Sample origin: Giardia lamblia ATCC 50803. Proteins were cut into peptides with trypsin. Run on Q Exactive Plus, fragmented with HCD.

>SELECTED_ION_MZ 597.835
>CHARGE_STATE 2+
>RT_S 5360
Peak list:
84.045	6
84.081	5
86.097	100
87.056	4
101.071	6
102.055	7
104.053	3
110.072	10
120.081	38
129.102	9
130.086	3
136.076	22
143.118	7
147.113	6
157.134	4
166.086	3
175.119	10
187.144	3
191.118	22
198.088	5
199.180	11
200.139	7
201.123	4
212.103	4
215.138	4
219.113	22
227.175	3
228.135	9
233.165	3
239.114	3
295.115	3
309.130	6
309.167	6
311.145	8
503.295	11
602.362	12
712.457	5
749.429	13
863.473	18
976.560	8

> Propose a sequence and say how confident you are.
AFLNFVTNLR
Estimated probability: 99%

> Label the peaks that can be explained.
175.119 (y1) | 503.295 (y4) | 602.362 (y5) | 749.429 (y6) | 863.473 (y7) | 976.560 (y8) | 219.113 (b2) | 191.118 (a2) | 200.139 (int LN-28) | 201.123 (int VT) | 228.135 (int LN) | 86.097 (imm(L/I)) | 87.056 (imm(N)) | 120.081 (imm(F))